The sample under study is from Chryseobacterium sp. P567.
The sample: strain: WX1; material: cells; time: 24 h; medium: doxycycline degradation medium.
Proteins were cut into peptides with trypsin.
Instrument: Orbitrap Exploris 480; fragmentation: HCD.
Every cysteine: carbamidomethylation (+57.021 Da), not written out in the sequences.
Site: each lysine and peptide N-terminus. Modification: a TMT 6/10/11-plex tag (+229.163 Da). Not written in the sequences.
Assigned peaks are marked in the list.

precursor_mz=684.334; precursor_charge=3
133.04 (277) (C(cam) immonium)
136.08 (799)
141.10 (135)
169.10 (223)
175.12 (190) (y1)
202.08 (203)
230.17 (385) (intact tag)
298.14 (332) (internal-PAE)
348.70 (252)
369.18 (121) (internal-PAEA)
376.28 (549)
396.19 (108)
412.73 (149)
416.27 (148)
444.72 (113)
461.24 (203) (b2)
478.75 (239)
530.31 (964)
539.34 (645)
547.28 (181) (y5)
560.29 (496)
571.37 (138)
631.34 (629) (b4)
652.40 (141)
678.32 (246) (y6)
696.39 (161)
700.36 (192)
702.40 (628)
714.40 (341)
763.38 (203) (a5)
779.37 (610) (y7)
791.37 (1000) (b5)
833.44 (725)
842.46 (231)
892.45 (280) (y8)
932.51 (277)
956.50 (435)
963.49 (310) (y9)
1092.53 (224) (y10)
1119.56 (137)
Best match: CAVACPAEAITMTAAER
Confidence: 0.99
Also possible: none
PTMs: only the fixed ones
Molecular formula: C81[13C]4H144N23[15N]O28S3
Calculated monoisotopic mass: 2049.9849 Da
Intensity explained: 38%
Bond coverage: 10 of 16
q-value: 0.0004
Measured neutral mass: 2049.980 Da
Stretches of unproven order: C1-A2, V3-A4, P6-A7, T13-E16